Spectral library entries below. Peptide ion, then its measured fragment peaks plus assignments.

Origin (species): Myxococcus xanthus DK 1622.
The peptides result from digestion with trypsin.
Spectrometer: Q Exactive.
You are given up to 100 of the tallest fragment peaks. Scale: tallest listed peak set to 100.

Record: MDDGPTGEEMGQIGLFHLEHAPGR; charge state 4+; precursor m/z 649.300
1268.55 / 4
1248.46 / 4 b12
1233.65 / 12 y11
1085.60 / 9
1084.59 / 5
1071.64 / 6
1063.55 / 11
989.98 / 11
989.50 / 9
957.47 / 4
932.33 / 28 b9
926.52 / 19
916.48 / 26 y8
914.32 / 10 b9-H2O
905.46 / 5
899.46 / 4
896.46 / 6 y16++
887.94 / 4 y16-NH3++
887.45 / 4 y16-H2O++
855.49 / 8
852.96 / 23
831.93 / 17 y15++
823.92 / 5
803.28 / 10 b8
785.28 / 5 b8-H2O
779.42 / 31 y7
766.41 / 45 y14++
757.90 / 10 y14-NH3++
756.42 / 10
749.39 / 6
748.89 / 4
737.90 / 5 y13++
729.89 / 12
729.38 / 33
728.89 / 7 y13-H2O++
728.37 / 16
726.36 / 7 y20+++ M+1
726.03 / 4 y20+++
719.39 / 4
697.37 / 4
685.38 / 7
675.66 / 4
674.25 / 6 b7
673.87 / 50 y12++
666.33 / 32 y6
645.37 / 28
617.33 / 100 y11++
617.23 / 9 b6
599.21 / 8 b6-H2O
588.82 / 10 y10++
571.23 / 4
568.32 / 8
540.33 / 4
537.29 / 31 y5
532.28 / 22 y9++
514.22 / 6 internal PTGEE
486.60 / 5
458.74 / 31 y8++
458.25 / 7
455.24 / 4 internal GLFH
427.25 / 4
419.12 / 5 b4
400.23 / 24 y4
385.17 / 5 internal PTGE
362.10 / 4 b3
353.15 / 5
345.18 / 6
335.14 / 4
329.19 / 47 y3
317.13 / 11 internal MGQ
316.11 / 7 internal GEE
312.17 / 4 y3-NH3
298.21 / 5
285.13 / 6 internal FH
272.17 / 7
260.09 / 5
256.13 / 5 internal GPT
254.15 / 4
251.15 / 5 internal HL
247.07 / 12 b2
243.13 / 6 internal LE
242.15 / 4 internal QI
241.08 / 4
238.12 / 4 internal GPT-H2O
232.14 / 4 y2
228.13 / 10
227.18 / 12
227.10 / 4
219.08 / 8 a2
213.16 / 7
201.12 / 6
201.07 / 4
200.10 / 4
199.18 / 11
199.11 / 8 internal PT
197.13 / 5
187.07 / 15 internal GE
186.09 / 17 internal GQ
185.17 / 9
185.13 / 5
Estimated confidence: confident

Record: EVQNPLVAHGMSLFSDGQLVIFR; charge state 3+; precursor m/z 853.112
1777.92 / 12 y16
1706.84 / 9
1569.80 / 39 y14
1381.75 / 37 y12
1294.71 / 24 y11
1228.58 / 12
1190.67 / 13
1181.63 / 72 y10
1165.09 / 12
1157.11 / 28
1101.08 / 24 y20++
1074.15 / 12
1044.56 / 99 y19++ M+1
1044.06 / 46 y19++
1034.56 / 84 y9
1008.50 / 14
948.52 / 15
947.54 / 45 y8
944.49 / 9
889.47 / 12 y16++
832.51 / 79 y7
822.51 / 29
793.42 / 10
791.43 / 25
791.11 / 9
761.38 / 8
758.92 / 9
751.48 / 14
662.84 / 9
652.41 / 12
647.43 / 15 y5
615.29 / 8
595.84 / 13
534.34 / 41 y4
517.26 / 11
453.21 / 10 b4-H2O
435.27 / 57 y3
413.16 / 7 internal HGMS
408.19 / 8
381.25 / 8 internal PLVA
357.18 / 38 b3
342.20 / 14
339.20 / 7
339.17 / 54 b3-H2O
325.19 / 8 internal NPL
322.19 / 29 y2
299.17 / 8 internal GQL
284.17 / 10
256.13 / 12
243.13 / 10
243.11 / 34 internal QN
229.12 / 37 b2
228.13 / 32 internal VQ
227.53 / 11
227.18 / 15
226.08 / 30
217.08 / 7
215.14 / 11
213.09 / 8
212.10 / 24 internal NP
211.14 / 13 internal PL
211.11 / 41 b2-H2O
201.12 / 100 a2
200.10 / 9
199.18 / 12
198.09 / 8
197.13 / 14
187.14 / 8
187.11 / 9
183.15 / 11 internal PL-CO
183.11 / 59
178.80 / 6
Estimated confidence: confident